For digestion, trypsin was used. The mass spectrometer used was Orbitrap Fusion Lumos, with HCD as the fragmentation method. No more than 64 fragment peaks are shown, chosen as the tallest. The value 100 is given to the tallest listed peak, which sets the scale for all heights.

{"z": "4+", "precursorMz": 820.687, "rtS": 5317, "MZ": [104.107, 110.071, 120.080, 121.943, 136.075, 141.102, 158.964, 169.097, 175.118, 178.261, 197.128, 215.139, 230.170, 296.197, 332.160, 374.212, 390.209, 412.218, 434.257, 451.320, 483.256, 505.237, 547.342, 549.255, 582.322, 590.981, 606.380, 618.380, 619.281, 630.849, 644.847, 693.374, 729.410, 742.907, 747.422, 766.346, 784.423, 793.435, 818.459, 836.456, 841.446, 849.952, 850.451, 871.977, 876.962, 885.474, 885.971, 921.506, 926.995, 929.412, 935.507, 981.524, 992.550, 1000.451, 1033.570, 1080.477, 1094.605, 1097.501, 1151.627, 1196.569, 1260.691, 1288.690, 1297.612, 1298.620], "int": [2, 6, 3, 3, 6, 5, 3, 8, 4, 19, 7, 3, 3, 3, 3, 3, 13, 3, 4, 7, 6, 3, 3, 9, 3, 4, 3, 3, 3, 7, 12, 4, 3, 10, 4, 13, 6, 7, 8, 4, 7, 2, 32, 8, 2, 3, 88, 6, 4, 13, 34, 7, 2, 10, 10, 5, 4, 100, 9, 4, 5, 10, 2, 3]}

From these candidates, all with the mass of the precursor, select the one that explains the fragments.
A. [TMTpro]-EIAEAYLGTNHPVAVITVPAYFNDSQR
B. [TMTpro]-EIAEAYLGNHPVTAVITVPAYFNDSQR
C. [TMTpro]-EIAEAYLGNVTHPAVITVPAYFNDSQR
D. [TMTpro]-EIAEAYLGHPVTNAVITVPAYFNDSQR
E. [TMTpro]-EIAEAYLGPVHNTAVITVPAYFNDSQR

Pick D, [TMTpro]-EIAEAYLGHPVTNAVITVPAYFNDSQR. b and y ions with a match: 22 for A, 23 for B, 22 for C, 27 for D and 24 for E.

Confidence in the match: highly likely
Explained peaks: 1097.501 -> y9, 885.971 -> b14(2+), 935.507 -> b15(2+), 850.451 -> b13(2+), 929.412 -> y7, 390.209 -> y3, 766.346 -> y6, 644.847 -> b9(2+), 1000.451 -> y8, 1033.570 -> b17-H2O(2+), 742.907 -> b11(2+), 1288.690 -> b9, 1151.627 -> b8, 549.255 -> y9(2+), 818.459 -> b5, 169.097 -> int(PA), 197.128 -> int(PV), 841.446 -> b13-H2O(2+), 981.524 -> b6, 793.435 -> b12(2+), 136.075 -> imm. Y, 483.256 -> int(PVTNA), 110.071 -> imm. H, 784.423 -> b12-H2O(2+), 141.102 -> int(PA-CO), 1080.477 -> y9-NH3, 1260.691 -> a9, 747.422 -> b4, 693.374 -> b10(2+), 434.257 -> b1, 1094.605 -> b7, 175.118 -> y1, 926.995 -> b15-NH3(2+), 1196.569 -> y10, 618.380 -> b3, 619.281 -> y5, 215.139 -> int(IT), 729.410 -> b4-H2O, 547.342 -> b2, 1298.620 -> y11 isotope, 332.160 -> int(PAY), 505.237 -> y4, 582.322 -> int(PVTNAV), 412.218 -> int(PVTN), 120.080 -> imm. F, 876.962 -> b14-H2O(2+), 1297.612 -> y11